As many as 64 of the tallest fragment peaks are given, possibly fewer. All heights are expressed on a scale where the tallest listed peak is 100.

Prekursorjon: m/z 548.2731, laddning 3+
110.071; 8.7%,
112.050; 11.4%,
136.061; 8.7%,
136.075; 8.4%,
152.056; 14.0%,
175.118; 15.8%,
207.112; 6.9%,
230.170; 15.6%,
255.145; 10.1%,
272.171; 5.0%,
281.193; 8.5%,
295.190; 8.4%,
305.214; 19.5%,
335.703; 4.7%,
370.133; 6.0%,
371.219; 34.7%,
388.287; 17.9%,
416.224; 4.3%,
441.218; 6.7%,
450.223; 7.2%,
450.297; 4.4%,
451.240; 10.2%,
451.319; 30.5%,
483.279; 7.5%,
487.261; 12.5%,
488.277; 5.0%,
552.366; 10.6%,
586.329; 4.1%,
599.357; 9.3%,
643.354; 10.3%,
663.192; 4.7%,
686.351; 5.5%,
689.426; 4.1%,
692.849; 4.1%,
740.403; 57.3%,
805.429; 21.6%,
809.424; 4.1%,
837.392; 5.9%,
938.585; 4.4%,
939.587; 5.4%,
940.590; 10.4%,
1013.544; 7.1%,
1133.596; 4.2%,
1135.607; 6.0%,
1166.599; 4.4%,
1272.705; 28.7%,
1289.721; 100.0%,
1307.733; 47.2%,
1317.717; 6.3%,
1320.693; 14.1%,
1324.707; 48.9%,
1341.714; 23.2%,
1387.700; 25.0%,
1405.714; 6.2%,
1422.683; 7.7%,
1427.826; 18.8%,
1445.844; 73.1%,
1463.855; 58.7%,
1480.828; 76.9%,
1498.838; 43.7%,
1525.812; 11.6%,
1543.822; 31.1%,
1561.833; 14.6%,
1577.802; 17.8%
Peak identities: 175.118 y1+; 272.171 y2+; 416.224 y4+; 487.261 y5+; 586.329 y6+; 643.354 y7+; 740.403 y8+; 295.190 b2++; 255.145 y2-NH3+; 809.424 y9-H3PO4+; 805.429 b4-H3PO4+; 305.214 whole tag
Call: [+304.2071]-QRM[+15.9949]S[+79.9663]PGVAGSPR
P(correct): 0.90
Modified residues: a TMTpro tag on the N-terminus, oxidation on M3 and phosphorylation on S4; Formula: C58[13C]7H113N20[15N]2O23PS; Precursor error: -0.5 ppm; Explained intensity: 15%; Cleavages seen: 8 of 11; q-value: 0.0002; From protein: Nuclear receptor coactivator 2 (Ncoa2, Q61026); Organism: Mus musculus; Order not fixed by the main ion series: Q1-R2, M3-S4, G9-S10

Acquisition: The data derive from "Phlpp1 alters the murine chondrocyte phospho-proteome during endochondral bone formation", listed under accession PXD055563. The sample was sourced from Mus musculus. Enzymatic digestion was performed using trypsin. Acquired on Orbitrap Fusion Lumos.